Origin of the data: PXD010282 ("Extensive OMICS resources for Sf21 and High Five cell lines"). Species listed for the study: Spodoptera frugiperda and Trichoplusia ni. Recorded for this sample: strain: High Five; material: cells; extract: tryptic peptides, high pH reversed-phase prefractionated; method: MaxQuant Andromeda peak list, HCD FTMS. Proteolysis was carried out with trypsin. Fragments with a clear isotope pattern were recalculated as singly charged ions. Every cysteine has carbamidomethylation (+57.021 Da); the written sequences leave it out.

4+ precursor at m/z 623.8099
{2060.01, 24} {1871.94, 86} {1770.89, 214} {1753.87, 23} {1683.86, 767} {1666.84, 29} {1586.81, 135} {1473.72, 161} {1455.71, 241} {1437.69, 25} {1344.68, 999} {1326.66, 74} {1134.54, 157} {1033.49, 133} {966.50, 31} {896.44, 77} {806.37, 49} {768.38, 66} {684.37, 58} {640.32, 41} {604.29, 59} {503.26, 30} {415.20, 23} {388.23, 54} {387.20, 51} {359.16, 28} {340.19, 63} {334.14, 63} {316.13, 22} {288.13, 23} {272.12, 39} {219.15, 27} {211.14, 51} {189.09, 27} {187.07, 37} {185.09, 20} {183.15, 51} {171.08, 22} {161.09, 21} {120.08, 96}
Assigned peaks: 120.08 imm. F; 161.09 internal ST-CO; 171.08 internal ST-H2O; 183.15 internal PL-CO; 185.09 internal SP; 187.07 b2; 189.09 internal ST; 211.14 internal PL; 316.13 b3-H2O; 334.14 b3; 340.19 internal PLE; 388.23 y4; 415.20 b4-H2O; 503.26 y5; 640.32 y6; 768.38 y7; 896.44 y8; 1033.49 y9; 1134.54 y10; 1326.66 y12-H2O; 1344.68 y12; 1455.71 y13-H2O; 1473.72 y13; 1586.81 y14; 1666.84 y15-NH3; 1683.86 y15; 1753.87 y16-NH3; 1770.89 y16; 1871.94 y17; 2060.01 y19
Suggested sequence: EGFVSTTSPLEPLTHQQHDAAAR
Estimated probability: 99%
Close rivals: none close
PTMs: none | Precursor error: +0.5 ppm | Share of listed intensity explained: 91% | Backbone bonds with an ion: 16 of 22 | Source protein: Dynein heavy chain, cytoplasmic (LOC113503403, A0A7E5WLB6) | Species: Trichoplusia ni | Order not shown by the fragments: E1-G2, S5-T6, P12-L13, A20-R23